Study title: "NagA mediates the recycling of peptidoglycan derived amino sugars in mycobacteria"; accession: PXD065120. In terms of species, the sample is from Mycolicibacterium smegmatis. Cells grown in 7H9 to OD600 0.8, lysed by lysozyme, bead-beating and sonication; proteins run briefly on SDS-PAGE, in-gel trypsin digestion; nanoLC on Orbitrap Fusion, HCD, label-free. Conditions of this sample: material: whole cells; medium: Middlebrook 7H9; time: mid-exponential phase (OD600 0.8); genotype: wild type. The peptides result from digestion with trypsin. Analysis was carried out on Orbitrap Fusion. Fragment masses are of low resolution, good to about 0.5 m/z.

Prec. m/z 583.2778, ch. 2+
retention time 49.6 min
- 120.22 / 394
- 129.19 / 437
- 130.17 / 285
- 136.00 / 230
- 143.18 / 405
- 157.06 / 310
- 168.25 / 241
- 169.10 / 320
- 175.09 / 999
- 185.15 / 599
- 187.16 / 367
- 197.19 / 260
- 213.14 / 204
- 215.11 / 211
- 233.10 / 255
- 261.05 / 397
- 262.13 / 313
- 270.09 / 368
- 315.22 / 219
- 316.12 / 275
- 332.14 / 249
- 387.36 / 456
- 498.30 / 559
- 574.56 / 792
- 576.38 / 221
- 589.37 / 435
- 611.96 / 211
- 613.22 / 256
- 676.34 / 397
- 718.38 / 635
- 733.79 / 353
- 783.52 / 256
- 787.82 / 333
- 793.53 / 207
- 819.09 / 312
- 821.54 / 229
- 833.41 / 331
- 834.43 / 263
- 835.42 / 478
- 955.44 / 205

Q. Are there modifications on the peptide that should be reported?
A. No modifications to list.

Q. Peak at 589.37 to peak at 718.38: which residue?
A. Peak-to-peak difference 129.01; matches glutamate (E), residue mass 129.04.

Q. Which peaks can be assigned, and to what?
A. [(175.09, "y1"), (387.36, "y3"), (589.37, "y5"), (718.38, "y6"), (833.41, "y7"), (157.06, "y1-H2O"), (169.10, "b2-NH3"), (315.22, "b3-H2O"), (316.12, "b3-NH3"), (574.56, "precursor-H2O++"), (120.22, "Imm-F")]

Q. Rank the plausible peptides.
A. QGFDESDLVR
Conf.: 0.99
Lower-ranked matches: -

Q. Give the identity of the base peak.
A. m/z 175.09 corresponds to y1, i.e. the last residue (R), charge 1+.

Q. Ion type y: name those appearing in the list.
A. y1, y3, y5, y6 and y7.

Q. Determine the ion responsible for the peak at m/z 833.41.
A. The ion observed at m/z 833.41 is y7. It represents the last 7 residues (DESDLVR), charge 1+.